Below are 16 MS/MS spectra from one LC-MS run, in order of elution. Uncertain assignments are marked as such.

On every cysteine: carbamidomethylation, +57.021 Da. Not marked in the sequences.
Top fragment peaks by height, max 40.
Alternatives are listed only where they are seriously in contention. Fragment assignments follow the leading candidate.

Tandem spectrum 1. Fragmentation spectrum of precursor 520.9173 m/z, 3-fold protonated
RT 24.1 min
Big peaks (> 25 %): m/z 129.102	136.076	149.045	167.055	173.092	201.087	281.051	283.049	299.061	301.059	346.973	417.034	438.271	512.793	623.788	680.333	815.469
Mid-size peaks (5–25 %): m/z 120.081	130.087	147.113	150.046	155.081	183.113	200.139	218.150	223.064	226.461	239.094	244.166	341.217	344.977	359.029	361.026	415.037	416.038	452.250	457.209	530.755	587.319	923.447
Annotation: y1 +K = 147.11, y2 +A = 218.15, y3++ +F = 183.11, y4 +S = 452.25, y8 = 923.45, y9++ +H = 530.76, y11++ +GE = 623.79, y12++ +I = 680.33, b2 +AE = 201.09, y1-H2O = 129.10, y1-NH3 = 130.09, y2-H2O = 200.14, a2 = 173.09, immonium F = 120.08
Potential peptides:
  AEIGEHDENISFAK at M+1, confident
Intensity explained: 30% | Cleavages seen: 8 of 13 | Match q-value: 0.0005

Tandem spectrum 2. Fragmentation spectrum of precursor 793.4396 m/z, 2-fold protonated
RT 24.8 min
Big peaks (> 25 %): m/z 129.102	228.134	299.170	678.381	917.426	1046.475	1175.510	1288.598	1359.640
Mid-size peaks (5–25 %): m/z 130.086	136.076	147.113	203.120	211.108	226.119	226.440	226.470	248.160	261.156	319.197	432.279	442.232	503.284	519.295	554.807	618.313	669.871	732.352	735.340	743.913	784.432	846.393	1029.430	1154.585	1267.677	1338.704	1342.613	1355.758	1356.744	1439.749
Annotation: y1 +K = 147.11, y2 +T = 248.16, y3 +A = 319.20, y4 +L = 432.28, y13 = 1355.76, y13++ = 678.38, y14++ +M = 743.91, b11 = 1154.59, b12 +L = 1267.68, b13 +A = 1338.70, b13++ = 669.87, b14 +T = 1439.75, y1-H2O = 129.10, y1-NH3 = 130.09, a2 = 203.12, parent-H2O++ = 784.43
Potential peptides:
  VMPGNRPTTSILATK, fairly confident
Intensity explained: 32% | Cleavages seen: 6 of 14 | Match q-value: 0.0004

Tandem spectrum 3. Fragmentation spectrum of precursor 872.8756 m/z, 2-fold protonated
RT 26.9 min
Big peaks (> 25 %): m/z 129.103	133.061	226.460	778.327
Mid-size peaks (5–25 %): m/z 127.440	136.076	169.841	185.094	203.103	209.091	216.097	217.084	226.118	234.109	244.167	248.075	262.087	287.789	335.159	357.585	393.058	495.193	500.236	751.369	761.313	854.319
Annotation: y1 +N = 133.06, y2 +T = 234.11, y3 +T = 335.16, y4 +C = 495.19, y8 = 854.32, b7 = 778.33, y2-H2O = 216.10, y2-NH3 = 217.08, b7-NH3 = 761.31, immonium Y = 136.08
Potential peptides:
  YDGSQNIISNASCTTN, fairly confident
Intensity explained: 36% | Cleavages seen: 6 of 15 | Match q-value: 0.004

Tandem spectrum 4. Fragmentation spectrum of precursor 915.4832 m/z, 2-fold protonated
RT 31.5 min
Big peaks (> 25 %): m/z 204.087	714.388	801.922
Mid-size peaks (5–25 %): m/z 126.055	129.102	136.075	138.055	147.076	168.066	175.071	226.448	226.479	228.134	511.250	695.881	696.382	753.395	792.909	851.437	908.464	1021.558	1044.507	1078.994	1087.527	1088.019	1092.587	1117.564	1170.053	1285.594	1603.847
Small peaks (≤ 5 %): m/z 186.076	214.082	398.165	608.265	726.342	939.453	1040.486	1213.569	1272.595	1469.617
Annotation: y8 = 714.39, y9 +H = 851.44, y10 +G = 908.46, y11 +L = 1021.56, y12 +A = 1092.59, y16++ = 695.88, y17++ +N[Deamidated] = 753.40, y18++ +P = 801.92, b2 +LN = 228.13, b18++ = 792.91, y8-H2O = 696.38, b7-NH3 = 608.27, PN[Deamidated]GGA internal = 398.17, PN[Deamidated]GGAI internal = 511.25
Potential peptides:
  LNPN[Deamidated]GGAIALGHPLGGSGAR, fairly confident
Intensity explained: 54% | Cleavages seen: 9 of 19 | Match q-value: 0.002

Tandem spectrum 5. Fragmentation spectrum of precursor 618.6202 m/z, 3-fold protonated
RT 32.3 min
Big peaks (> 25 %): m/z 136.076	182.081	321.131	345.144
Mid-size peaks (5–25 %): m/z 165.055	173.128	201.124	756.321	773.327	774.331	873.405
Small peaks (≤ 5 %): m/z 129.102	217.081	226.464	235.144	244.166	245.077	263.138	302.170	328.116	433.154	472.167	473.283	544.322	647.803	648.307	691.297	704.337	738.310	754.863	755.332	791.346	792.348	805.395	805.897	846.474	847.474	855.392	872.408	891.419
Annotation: y4 = 473.28, y5 +A = 544.32, y13++ = 647.80, y14++ +I = 704.34, y15++ +T = 754.86, y16++ +T = 805.40, b2 +DE = 245.08, b3-H2O = 328.12, a2 = 217.08, y13++ iso1 = 648.31, y16++ iso1 = 805.90
Potential peptides:
  DETTIVEGAGDAEAIQGR, carrying a sodium ion in place of a proton (+21.982 Da) at an undetermined site, tentative

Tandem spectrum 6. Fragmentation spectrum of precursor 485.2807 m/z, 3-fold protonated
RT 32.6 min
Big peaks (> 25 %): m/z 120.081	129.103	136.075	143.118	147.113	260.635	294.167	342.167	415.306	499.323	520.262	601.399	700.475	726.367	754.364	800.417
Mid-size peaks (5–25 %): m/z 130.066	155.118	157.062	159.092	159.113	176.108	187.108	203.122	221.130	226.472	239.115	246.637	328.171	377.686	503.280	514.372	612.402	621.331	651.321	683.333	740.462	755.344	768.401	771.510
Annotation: y3 +LLR[Methyl] = 415.31, y4 +V = 514.37, y5 +S = 601.40, y6 +V = 700.48, y7 +A = 771.51, b2 +RH = 294.17, b4 +PE = 520.26, b4++ = 260.64, b5 +Y = 683.33, b5++ = 342.17, b6 +A = 754.36, b6++ = 377.69, b3-H2O++ = 187.11, a6 = 726.37, immonium Y = 136.08
Potential peptides:
  RHPEYAVSVLLR[Methyl], fairly confident
Intensity explained: 47% | Cleavages seen: 7 of 11 | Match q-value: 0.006

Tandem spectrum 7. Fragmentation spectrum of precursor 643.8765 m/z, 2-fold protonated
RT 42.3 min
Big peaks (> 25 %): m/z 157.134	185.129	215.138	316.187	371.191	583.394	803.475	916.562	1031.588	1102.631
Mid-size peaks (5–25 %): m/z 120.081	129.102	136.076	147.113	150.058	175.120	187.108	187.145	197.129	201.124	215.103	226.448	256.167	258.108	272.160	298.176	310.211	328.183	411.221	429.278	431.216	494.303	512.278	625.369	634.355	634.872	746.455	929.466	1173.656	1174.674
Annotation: y1 +R = 175.12, y5 = 583.39, y6 +Y = 746.46, y7 +G = 803.48, y8 +I = 916.56, y9 +D = 1031.59, y10 +A = 1102.63, y11 +A = 1173.66, b2 +IA = 185.13, b3 +A = 256.17, b4 +D = 371.19, a2 = 157.13, parent-H2O++ = 634.87, PV internal = 197.13, AAD internal = 258.11, PVL internal = 310.21, immonium Y = 136.08
Potential peptides:
  IAADIGYPVLVR, confident
Intensity explained: 62% | Cleavages seen: 8 of 11 | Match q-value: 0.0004

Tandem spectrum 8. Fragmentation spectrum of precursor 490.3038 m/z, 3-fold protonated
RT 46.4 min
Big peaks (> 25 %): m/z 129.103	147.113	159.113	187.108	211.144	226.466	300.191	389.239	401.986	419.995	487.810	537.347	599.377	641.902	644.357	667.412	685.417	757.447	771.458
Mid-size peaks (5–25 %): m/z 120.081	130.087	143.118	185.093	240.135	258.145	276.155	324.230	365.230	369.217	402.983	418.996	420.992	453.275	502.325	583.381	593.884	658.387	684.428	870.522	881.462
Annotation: y1 +K = 147.11, y2 +E = 276.16, y3 +L = 389.24, y4 +L = 502.33, y5 +P = 599.38, y5++ = 300.19, y11++ = 641.90, y12++ +S = 685.42, b2 +VS = 187.11, b6 = 644.36, b7 +L = 757.45, b8 +L = 870.52, y1-H2O = 129.10, y1-NH3 = 130.09, y2-H2O = 258.15, b4-H2O = 369.22, a2 = 159.11, LP internal = 211.14, LLP internal = 324.23
Potential peptides:
  VSTVK[Methyl]DLLPLLEK, tentative
  VSTVKD[Methyl]LLPLLEK, doubtful
The peaks do not settle the modification site.

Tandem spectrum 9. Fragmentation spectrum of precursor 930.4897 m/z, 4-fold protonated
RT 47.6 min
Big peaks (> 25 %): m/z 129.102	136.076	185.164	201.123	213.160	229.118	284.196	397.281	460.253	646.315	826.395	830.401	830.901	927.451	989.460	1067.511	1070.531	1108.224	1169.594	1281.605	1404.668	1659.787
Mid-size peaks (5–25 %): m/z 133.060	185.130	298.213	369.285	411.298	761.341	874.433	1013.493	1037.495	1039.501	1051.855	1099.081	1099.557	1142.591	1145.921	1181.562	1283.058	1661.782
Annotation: y4 = 460.25, y6 +AN[Deamidated] = 646.32, y7 +D = 761.34, y8 +L = 874.43, y9 +Y = 1037.50, y13 = 1404.67, y16 +PGT = 1659.79, y16++ = 830.40, y22++ = 1099.08, y23++ +S = 1142.59, y32+++ = 1070.53, y33+++ +L = 1108.22, y34+++ +L = 1145.92, y35+++ +A = 1169.59, b2 +VL = 213.16, b3 +A = 284.20, b4 +L = 397.28, a2 = 185.16, a4 = 369.29, LA internal = 185.13, VT internal = 201.12, LD internal = 229.12, LAL internal = 298.21, LALL internal = 411.30, immonium Y = 136.08, y16++ iso1 = 830.90
Potential peptides:
  VLALLGDSVTTDHISPAGAIKPGTPAAQYLDAN[Deamidated]GVER, fairly confident
Intensity explained: 73% | Cleavages seen: 13 of 36 | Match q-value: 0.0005

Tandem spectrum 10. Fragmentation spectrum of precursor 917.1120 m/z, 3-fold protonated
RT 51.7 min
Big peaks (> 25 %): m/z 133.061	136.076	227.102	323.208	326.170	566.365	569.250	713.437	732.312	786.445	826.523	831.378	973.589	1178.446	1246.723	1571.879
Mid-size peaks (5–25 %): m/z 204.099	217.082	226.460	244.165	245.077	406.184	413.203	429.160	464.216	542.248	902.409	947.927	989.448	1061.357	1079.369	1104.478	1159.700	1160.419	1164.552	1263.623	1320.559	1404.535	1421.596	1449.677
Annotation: y3 +CAR = 406.18, y4 +Y = 569.25, y5 +Y = 732.31, y6 +V = 831.38, y7 +A = 902.41, y8 +S = 989.45, y9 +D = 1104.48, y11 +SE = 1320.56, y12 +T = 1421.60, immonium Y = 136.08
Potential peptides:
  SSSTAYMKLRSLTSEDSAVYYCAR at M+3, fairly confident
Intensity explained: 24% | Cleavages seen: 9 of 23 | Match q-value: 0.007

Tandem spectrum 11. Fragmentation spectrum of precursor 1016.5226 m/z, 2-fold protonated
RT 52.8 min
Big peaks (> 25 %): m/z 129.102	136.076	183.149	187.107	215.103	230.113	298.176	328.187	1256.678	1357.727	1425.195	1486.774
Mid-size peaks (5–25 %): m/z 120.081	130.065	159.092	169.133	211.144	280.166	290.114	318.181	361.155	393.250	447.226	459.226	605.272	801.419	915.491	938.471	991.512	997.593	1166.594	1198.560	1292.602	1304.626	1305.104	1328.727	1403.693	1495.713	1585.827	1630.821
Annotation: y10 = 915.49, y13 +PML = 1256.68, y14 +T = 1357.73, y15 +E = 1486.77, y16 +V = 1585.83, b3 +GFL = 318.18, b4 +E = 447.23, immonium F = 120.08
Potential peptides:
  GFLEVETPMLQTLAGGAAAR, fairly confident
Intensity explained: 25% | Cleavages seen: 6 of 19 | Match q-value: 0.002

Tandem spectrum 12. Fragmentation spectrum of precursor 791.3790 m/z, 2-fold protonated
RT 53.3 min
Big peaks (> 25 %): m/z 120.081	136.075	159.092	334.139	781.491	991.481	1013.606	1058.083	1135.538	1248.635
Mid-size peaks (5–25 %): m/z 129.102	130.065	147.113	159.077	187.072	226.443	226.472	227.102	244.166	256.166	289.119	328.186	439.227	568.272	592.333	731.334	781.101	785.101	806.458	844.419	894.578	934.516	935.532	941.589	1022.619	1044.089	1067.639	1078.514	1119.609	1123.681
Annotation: y3 +YSR[Methyl] = 439.23, y4 +E = 568.27, y5 +Y = 731.33, y6 +L = 844.42, y7 +F = 991.48, y8 +S = 1078.51, y9 +G = 1135.54, y10 +L = 1248.64, b2 +DA = 187.07, b3 +F = 334.14, a2 = 159.08, immonium F = 120.08, immonium Y = 136.08
Potential peptides:
  DAFLGSFLYEYSR[Methyl], leaning
  DAFLGSFLYE[Methyl]YSR, doubtful
The peaks do not settle the modification site.

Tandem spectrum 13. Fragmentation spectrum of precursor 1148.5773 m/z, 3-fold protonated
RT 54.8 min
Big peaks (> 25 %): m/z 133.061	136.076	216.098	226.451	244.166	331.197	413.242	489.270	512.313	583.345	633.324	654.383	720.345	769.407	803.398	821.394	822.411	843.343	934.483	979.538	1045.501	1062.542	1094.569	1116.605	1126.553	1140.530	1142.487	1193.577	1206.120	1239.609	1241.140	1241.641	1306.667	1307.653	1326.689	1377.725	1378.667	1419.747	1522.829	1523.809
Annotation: y2 +PK = 244.17, y3 +S = 331.20, y5 +TG = 489.27, y7 +GS = 633.32, y8 +S = 720.35, y9 +T = 821.39, y10 +L = 934.48, y11 +Q = 1062.54, y12 +M = 1193.58, y14 +AL = 1377.73, y16++ +DL = 803.40, b5 = 512.31, b6 +A = 583.35, b7 +A = 654.38, b8 +D = 769.41, b10 +PI = 979.54, b11 +D = 1094.57, b13 +P[Oxidation]V = 1306.67, y11-NH3 = 1045.50
Potential peptides:
  VADLLAADPIDP[Oxidation]VETGEDDLALMQLTSGSTGSPK at M+1, fairly confident
Intensity explained: 57% | Cleavages seen: 18 of 33

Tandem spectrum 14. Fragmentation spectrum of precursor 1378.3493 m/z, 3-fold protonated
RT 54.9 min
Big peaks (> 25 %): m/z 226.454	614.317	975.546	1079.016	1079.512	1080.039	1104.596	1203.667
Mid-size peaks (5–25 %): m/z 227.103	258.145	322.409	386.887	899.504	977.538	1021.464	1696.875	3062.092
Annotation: y9 = 975.55, y10 +E = 1104.60, y11 +V = 1203.67, y15 = 1696.88, y19++ = 1079.02, b6 = 614.32, y2-H2O = 258.15, PE internal = 227.10, y19++ iso1 = 1079.51
Potential peptides:
  SEGIQVSLVNSNPATIM[Oxidation]TDPEYADNTYVEPITAAFVEK at M+3, tentative
  SEGIQVSLVNSNPATIM[Oxidation]TDPEYADN[Deamidated]TYVEPITAAFVEK at M+2, doubtful
  SEGIQVSLVN[Deamidated]SNPATIM[Oxidation]TDPEYADNTYVEPITAAFVEK at M+2, doubtful
The extra dalton could be deamidation or an isotope peak.

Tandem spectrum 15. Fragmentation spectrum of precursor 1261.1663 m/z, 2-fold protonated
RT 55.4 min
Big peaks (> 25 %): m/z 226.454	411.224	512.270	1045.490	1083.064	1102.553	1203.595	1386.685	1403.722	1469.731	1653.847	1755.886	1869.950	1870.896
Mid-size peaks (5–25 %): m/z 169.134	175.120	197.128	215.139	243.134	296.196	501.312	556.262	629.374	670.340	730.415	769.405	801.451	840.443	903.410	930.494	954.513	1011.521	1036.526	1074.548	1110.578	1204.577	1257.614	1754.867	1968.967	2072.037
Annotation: y1 +R = 175.12, y9 = 903.41, y11 +AA = 1045.49, y14 +ELV = 1386.69, y17 +PGI = 1653.85, y18 +T = 1754.87, y19 +D = 1869.95, y20 +V = 1968.97, y22++ +PV = 1083.06, b2 +EL = 243.13, y22-NH3++ = 1074.55, a2 = 215.14, PVV internal = 296.20, PVVD internal = 411.22, PVVDT internal = 512.27
Potential peptides:
  ELLPVVDTPGIELVAAEAAEAGAER at M+1, fairly confident
Intensity explained: 42% | Cleavages seen: 10 of 24 | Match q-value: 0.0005

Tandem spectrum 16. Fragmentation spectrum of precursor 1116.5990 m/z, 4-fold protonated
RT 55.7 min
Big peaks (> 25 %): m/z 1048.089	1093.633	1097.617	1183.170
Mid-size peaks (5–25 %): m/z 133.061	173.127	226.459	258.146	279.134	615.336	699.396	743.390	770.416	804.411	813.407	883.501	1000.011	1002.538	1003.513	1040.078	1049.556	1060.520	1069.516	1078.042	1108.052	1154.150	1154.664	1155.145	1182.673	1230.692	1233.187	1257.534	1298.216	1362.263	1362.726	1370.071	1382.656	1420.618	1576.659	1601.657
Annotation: y6 = 770.42, y7 +L = 883.50, y9 +PL = 1093.63, y10 +H = 1230.69, y18++ = 1048.09, y19++ +V = 1097.62, y20++ +I = 1154.15, y21++ +G = 1182.67, y22++ +T = 1233.19, y24++ +EE = 1362.26, b3 +SIG = 258.15, b15++ = 813.41, b20++ = 1078.04, b15-H2O++ = 804.41, b20-NH3++ = 1069.52, a2 = 173.13, y21++ iso1 = 1183.17
Potential peptides:
  SIGVSNFEPEHLTTLIEETGIVPAVNQIELHPLLPQQELR at M+2, fairly confident
Intensity explained: 59% | Cleavages seen: 12 of 39 | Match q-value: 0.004

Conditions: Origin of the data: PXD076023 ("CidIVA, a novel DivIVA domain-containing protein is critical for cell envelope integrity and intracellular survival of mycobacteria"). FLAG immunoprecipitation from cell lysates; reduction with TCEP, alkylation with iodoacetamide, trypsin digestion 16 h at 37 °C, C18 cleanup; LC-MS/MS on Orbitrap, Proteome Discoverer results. Conditions of this sample: organism: Mycobacterium smegmatis; material: cell lysate immunoprecipitate; treatment: anti-FLAG pull-down; time: 12 h growth. Proteins were proteolysed with trypsin. Acquisition details: instrument orbitrap, fragmentation HCD.